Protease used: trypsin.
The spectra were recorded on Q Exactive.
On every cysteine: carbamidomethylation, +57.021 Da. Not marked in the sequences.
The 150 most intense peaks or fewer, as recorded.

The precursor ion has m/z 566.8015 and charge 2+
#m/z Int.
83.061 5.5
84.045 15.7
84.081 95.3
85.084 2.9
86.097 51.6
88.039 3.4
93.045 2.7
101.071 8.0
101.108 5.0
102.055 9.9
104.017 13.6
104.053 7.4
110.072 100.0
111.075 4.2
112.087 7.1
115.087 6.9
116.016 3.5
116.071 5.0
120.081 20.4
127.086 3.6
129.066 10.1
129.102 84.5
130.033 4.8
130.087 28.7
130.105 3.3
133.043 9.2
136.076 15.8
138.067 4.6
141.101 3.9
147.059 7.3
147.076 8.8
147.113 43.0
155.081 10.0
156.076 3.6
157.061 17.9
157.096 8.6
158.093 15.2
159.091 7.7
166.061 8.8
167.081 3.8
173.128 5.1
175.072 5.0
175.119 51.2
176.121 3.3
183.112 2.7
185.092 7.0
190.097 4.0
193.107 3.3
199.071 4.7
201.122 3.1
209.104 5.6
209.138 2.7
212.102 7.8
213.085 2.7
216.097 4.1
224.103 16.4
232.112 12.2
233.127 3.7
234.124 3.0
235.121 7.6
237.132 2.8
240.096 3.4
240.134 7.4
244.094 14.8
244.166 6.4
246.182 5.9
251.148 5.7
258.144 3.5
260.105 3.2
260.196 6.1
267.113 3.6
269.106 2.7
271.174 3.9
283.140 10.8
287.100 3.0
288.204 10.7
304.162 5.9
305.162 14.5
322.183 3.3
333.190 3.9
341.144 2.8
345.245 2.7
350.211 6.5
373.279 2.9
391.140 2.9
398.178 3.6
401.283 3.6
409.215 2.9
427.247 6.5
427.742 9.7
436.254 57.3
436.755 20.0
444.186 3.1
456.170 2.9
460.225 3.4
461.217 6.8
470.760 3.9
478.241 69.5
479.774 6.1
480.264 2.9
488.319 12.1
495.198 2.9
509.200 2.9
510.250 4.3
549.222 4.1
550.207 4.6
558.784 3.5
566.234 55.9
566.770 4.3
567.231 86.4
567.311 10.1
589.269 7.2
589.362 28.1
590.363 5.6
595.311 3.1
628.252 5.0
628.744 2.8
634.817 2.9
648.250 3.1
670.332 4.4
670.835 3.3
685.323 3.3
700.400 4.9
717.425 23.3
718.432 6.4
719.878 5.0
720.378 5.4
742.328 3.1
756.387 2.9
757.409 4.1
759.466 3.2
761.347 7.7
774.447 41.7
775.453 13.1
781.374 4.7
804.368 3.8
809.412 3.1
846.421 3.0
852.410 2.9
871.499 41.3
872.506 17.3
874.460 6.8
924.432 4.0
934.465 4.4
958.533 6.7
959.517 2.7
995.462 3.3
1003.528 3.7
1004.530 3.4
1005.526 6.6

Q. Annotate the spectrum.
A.
mz,ion
175.119,y1
288.204,y2
401.283,y3
488.319,y4
589.362,y5
717.425,y6
774.447,y7
871.499,y8
436.254,y8^2
958.533,y9
479.774,y9^2
175.072,b2
158.093,y1-NH3
271.174,y2-NH3
700.400,y6-NH3
350.211,y6-H2O^2
427.247,y8-H2O^2
427.742,y8-NH3^2
470.760,y9-H2O^2
157.061,b2-H2O
244.094,b3-H2O
341.144,b4-H2O
628.252,b7-NH3
147.076,a2
283.140,int(PGQ)
84.045,immonium Q-NH3
86.097,immonium L/I
101.071,immonium Q
112.087,immonium R-NH3
176.121,y1+i
436.755,y8^2+i
590.363,y5+i
718.432,y6+i
775.453,y7+i
872.506,y8+i

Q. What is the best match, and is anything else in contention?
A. SSSPGQTSILR
Conf.: firm
Close rivals: none in contention